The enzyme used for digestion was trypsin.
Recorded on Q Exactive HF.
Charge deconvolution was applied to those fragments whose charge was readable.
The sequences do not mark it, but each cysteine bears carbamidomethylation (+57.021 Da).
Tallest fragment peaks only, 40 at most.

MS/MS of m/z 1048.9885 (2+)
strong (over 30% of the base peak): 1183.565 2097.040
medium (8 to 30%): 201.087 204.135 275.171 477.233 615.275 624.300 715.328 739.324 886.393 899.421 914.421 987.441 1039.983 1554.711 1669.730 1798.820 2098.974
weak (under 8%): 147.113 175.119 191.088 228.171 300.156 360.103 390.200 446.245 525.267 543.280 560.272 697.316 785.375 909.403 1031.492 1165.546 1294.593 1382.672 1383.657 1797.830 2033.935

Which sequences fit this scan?
EAVKN[Deamidated]GDAQPVTFDFSDAGK (99%)

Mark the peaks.
1183.565 -> y11, 1669.730 -> y16, 987.441 -> y9, 624.300 -> y6, 201.087 -> b2, 275.171 -> y3, 739.324 -> y7, 886.393 -> y8, 1039.983 -> prec-18^2, 914.421 -> b9, 1554.711 -> y15, 204.135 -> y2, 899.421 -> y17^2, 477.233 -> y5, 715.328 -> b7, 228.171 -> int(VK), 543.280 -> b5, 1294.593 -> y12-17, 1382.672 -> y13, 300.156 -> b3, 390.200 -> y4, 525.267 -> b5-18, 147.113 -> y1, 697.316 -> b7-18, 1165.546 -> y11-18, 560.272 -> int(PVTFD), 1797.830 -> y17

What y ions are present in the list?
y1, y2, y3, y4, y5, y6, y7, y8, y9, y11, y13, y15, y16 and y17.

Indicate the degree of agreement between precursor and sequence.
The m/z calculates to 1048.9922, so the error is -3.5 ppm.